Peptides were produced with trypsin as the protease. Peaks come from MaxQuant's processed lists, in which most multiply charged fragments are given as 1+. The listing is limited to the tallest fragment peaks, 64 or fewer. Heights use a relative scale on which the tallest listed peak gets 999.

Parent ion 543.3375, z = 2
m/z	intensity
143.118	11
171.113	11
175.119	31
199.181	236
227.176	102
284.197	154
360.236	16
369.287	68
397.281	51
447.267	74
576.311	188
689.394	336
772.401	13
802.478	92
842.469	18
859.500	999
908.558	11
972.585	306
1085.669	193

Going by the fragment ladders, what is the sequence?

Neutral mass 1084.660 Da (precursor m/z 543.3375, 2+).

y ladder as read from the C-terminus, with water plus a proton (19.018) as the base:
y1 175.119: +156.101 = R
y3 360.236: +185.117 = maybe G + K; order not shown
y4 447.267: +87.031 = S
y5 576.311: +129.044 = E
y6 689.394: +113.083 = L/I
y7 802.478: +113.084 = L/I
y8 859.500: +57.022 = G
y9 972.585: +113.085 = L/I
Whole peptide (MH+) minus the last y ion: 113.08 = L/I

b-ion series, N-terminus onward, starting at 1.007 (a proton):
b2 227.176: +226.169 = perhaps L/I + L/I
b3 284.197: +57.021 = G
b4 397.281: +113.084 = L/I

Putting the steps together: LLGLLES<gap 185.117>R. This is not a full sequence. Leu and Ile weigh the same, so both are written L.

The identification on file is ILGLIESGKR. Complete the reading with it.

185.117 Da is GK, whose residues add up to 185.116.
The whole peptide comes to 1084.660 Da, against 1084.660 measured.

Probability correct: 99%
Ion assignments: LG-CO internal (143.12), LG internal (171.11), y(1)+ (175.12), a(2)+ (199.18), b(2)+ (227.18), b(3)+ (284.20), y(3)+ (360.24), a(4)+ (369.29), b(4)+ (397.28), y(4)+ (447.27), y(5)+ (576.31), y(6)+ (689.39), y(7)+ (802.48), y(8)-NH3+ (842.47), y(8)+ (859.50), y(9)+ (972.59), parent+ (1085.67)